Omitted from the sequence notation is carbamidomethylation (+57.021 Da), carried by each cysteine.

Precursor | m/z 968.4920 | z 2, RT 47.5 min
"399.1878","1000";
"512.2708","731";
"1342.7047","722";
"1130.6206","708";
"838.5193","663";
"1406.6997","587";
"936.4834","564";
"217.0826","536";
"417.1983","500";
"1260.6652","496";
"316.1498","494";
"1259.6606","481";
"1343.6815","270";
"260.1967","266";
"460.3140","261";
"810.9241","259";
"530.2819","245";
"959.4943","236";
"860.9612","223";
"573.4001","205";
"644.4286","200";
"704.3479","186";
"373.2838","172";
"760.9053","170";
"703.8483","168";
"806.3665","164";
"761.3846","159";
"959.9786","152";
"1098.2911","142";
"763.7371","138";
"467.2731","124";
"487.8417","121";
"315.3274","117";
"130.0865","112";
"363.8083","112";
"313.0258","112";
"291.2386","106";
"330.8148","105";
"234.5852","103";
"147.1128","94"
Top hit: TDVTIM[Oxidation]EYEGHALSLLK, probability 99%
Modified residues: oxidation on M6 | Chemical formula: C85H138N20O29S | Theoretical neutral mass: 1934.9659 Da | Precursor mass error: +1.8 ppm | Intensity explained: 79% | Bond coverage: 13 of 16 | Protein match: Ceramide kinase-like protein (CERKL, Q49MI3) | Position in protein: 201-217 | Protein's organism: Homo sapiens | Observed mass: 1934.969 Da
Ion assignments: 147.1128 (y1), 260.1967 (y2), 373.2838 (y3), 460.3140 (y4), 573.4001 (y5), 644.4286 (y6), 838.5193 (y8), 1130.6206 (y10), 1259.6606 (y11), 1406.6997 (y12), 703.8483 (y12^2), 810.9241 (y14^2), 217.0826 (b2), 316.1498 (b3), 417.1983 (b4), 530.2819 (b5), 806.3665 (b7), 130.0865 (y1-NH3), 1342.7047 (y12-CH4SO), 399.1878 (b4-H2O), 512.2708 (b5-H2O), 959.4943 (precursor-H2O^2), 959.9786 (precursor-NH3^2), 704.3479 (y12^2 isotope), 1260.6652 (y11 isotope)

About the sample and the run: This sample is of Homo sapiens origin. Digestion: trypsin. Fragmentation = HCD.